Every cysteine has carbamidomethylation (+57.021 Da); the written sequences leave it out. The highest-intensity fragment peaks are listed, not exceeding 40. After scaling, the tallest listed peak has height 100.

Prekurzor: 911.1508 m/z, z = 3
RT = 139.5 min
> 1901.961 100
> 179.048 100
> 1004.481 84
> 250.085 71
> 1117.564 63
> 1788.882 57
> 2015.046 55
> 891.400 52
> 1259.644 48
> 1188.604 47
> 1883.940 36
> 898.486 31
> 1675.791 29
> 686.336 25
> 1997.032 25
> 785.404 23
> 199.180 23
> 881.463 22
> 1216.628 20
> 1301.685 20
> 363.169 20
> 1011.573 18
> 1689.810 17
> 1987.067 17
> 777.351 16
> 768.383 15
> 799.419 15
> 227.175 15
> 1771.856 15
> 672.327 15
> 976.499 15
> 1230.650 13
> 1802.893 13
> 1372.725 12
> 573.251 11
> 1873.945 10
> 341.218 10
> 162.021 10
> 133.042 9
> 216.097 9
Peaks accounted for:
y1 179.048
y2 250.085
y3 363.169
b2 227.175
b3 341.218
b6 686.336
b7 799.419
b8 898.486
b9 1011.573
b17 1901.961
b18 2015.046
b8-NH3 881.463
b17-H2O 1883.940
b18-H2O 1997.032
a2 199.180
NT internal 216.097
imm. C(cam) 133.042
Leading candidate: IINTEDLVLPGEHNLENILAAVLAC - probable, 90%
Mods: only the fixed ones | Calculated monoisotopic mass: 2730.4262 Da | Precursor error: +1.6 ppm | Matched intensity: 48% | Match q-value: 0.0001 | Measured neutral mass: 2730.431 Da | Cleavage: one end was not made by the enzyme | Order not fixed by the main ion series: T4-D6, P10-N17, L19-V22

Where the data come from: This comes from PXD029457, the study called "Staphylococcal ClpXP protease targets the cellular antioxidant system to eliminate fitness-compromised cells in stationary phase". Species sampled: Staphylococcus aureus. The study asks how Staphylococcus aureus maintains population fitness in stationary phase after growth with excess glucose, proposing that acetate-induced protein damage triggers ClpXP-dependent cell death by degrading antioxidant capacity. Proteomes of a clpP mutant and wild type were compared in stationary phase, with three biological replicates per group. Enzymatic digestion was performed using trypsin. What were the spectra measured on? Orbitrap Fusion Lumos.